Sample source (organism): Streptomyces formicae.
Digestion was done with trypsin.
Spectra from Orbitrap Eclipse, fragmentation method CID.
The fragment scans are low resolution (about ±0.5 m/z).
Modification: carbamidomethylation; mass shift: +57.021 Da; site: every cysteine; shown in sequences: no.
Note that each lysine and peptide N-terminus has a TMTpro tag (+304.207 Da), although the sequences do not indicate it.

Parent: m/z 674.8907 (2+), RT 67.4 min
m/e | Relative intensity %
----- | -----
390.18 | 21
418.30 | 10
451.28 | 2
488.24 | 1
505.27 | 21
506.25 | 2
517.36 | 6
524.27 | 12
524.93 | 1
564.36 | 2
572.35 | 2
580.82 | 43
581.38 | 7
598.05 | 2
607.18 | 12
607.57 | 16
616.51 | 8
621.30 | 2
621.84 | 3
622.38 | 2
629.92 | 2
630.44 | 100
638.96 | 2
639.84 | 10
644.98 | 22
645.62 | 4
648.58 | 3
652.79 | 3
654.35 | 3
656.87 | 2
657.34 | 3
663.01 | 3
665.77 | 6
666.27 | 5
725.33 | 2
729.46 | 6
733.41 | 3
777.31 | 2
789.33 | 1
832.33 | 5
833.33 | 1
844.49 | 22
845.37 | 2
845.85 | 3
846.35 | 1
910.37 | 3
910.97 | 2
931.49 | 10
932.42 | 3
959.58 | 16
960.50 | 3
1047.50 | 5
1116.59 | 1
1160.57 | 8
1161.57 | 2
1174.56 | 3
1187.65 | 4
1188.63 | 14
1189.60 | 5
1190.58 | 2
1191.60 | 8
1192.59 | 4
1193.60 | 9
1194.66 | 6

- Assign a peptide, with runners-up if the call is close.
  LVVIDDTNR
Chance of being right: 99%

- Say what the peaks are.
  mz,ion
844.49,b5
505.27,y4
390.18,y3
959.58,b6
418.30,b1
931.49,y8
616.51,b3
517.36,b2
729.46,b4
832.33,y7
932.42,y8 isotope
733.41,y6
1174.56,b8
960.50,b6 isotope
845.37,b5 isotope
506.25,y4 isotope
833.33,y7 isotope

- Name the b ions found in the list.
  b1, b2, b3, b4, b5, b6 and b8.

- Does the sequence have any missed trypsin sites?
  No site was missed.

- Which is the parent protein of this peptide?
  Acetoin dehydrogenase E1 component beta-subunit (KY5_0305, A0A291Q1C3), residues 254 to 262.